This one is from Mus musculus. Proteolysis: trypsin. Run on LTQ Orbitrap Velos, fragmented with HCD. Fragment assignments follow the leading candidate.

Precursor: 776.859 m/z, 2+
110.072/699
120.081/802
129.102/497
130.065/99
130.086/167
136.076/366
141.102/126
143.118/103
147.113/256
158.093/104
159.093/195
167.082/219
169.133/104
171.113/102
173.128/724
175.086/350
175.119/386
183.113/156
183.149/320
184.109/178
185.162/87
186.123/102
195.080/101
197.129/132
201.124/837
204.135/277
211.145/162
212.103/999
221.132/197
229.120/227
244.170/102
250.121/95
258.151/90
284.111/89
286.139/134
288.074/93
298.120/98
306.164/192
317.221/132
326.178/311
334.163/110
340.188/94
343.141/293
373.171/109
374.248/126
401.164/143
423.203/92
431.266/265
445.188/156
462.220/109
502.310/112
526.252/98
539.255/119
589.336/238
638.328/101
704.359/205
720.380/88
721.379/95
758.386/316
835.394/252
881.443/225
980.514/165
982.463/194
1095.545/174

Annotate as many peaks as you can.
147.113 y1
204.135 y2
317.221 y3
431.266 y5
589.336 y7
704.359 y8
835.394 y9
982.463 y10
229.120 b2
129.102 y1-H2O
130.086 y1-NH3
186.123 y2-H2O
201.124 a2
120.081 immonium F

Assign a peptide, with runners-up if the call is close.
DIPNMFMDSAGGLGK 0.99

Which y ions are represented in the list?
y1, y2, y3, y5, y7, y8, y9 and y10.

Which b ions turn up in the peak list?
b2.